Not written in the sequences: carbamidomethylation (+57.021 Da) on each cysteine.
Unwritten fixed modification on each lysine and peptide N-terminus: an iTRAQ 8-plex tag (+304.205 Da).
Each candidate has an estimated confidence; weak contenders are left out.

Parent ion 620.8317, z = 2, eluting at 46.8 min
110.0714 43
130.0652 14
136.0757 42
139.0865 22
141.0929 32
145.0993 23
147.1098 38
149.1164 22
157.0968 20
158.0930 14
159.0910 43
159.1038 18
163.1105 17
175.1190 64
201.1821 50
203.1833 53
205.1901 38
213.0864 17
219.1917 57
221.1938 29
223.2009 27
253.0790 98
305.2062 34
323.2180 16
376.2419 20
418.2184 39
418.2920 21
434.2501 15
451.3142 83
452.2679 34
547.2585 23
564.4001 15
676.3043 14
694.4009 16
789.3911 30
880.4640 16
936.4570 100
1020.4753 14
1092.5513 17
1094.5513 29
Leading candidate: FLEEGWR
Certainty: confident
Explained intensity: 20% | Backbone bonds with an ion: 6 of 6 | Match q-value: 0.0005 | Protein match: LolA-like domain-containing protein (C7M84_012047, A0A3R7M0N7) | Organism: Penaeus vannamei
Peak identities:
* 158.0930 = y1-NH3
* 159.0910 = immonium W
* 175.1190 = y1
* 418.2184 = y3
* 547.2585 = y4
* 676.3043 = y5
* 694.4009 = b3
* 789.3911 = y6
* 880.4640 = b5

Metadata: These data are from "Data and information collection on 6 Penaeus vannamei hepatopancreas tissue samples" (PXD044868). Origin (species): Penaeus vannamei. Conditions of this sample: material: hepatopancreas; treatment: white spot syndrome virus infection; time: 12 h post infection. Enzyme: trypsin. MS/MS acquired on Q Exactive HF.